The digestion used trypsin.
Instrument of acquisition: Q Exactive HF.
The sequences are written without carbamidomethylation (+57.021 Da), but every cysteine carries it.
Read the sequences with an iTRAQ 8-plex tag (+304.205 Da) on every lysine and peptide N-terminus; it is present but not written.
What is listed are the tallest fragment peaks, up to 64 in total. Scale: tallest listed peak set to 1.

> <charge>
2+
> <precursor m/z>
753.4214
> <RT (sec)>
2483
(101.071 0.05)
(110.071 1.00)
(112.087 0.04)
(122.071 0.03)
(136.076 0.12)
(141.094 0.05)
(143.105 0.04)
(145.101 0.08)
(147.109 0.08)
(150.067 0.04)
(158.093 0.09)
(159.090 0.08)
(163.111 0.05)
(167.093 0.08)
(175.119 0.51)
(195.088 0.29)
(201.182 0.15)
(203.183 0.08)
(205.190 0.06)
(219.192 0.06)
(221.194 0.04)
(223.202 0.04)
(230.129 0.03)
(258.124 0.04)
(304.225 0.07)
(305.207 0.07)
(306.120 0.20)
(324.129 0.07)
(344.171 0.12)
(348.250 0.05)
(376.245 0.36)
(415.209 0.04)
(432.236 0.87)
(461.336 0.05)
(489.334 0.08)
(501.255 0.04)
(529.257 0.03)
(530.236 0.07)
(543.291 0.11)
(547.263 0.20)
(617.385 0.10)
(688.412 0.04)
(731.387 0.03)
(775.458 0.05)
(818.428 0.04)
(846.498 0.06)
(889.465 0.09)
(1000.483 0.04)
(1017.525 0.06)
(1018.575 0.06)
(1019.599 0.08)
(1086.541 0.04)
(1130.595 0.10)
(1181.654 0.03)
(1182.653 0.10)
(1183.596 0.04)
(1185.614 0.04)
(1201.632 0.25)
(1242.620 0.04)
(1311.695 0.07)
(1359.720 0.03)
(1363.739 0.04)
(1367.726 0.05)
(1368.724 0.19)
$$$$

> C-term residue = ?
Arginine, written R.

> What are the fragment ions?
175.119 y_1, 432.236 y_3, 547.263 y_4, 731.387 y_6, 818.428 y_7, 889.465 y_8, 1017.525 y_9, 1130.595 y_10, 376.245 b_1, 489.334 b_2, 617.385 b_3, 775.458 b_5, 846.498 b_6, 158.093 y_1-NH3, 344.171 y_2-NH3, 415.209 y_3-NH3, 530.236 y_4-NH3, 1000.483 y_9-NH3, 348.250 a_1, 461.336 a_2, 230.129 int. AW-CO, 258.124 int. AW, 101.071 imm Q, 112.087 imm R-NH3, 159.090 imm W

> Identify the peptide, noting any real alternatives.
1. ALQASALN[+0.9840]AWR, 0.99

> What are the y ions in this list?
y1, y3, y4, y6, y7, y8, y9 and y10.

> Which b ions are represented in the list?
b1, b2, b3, b5 and b6.

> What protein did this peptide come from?
Fructose-bisphosphate aldolase (ALDOC, A0A452DZ70), residues 434 to 444.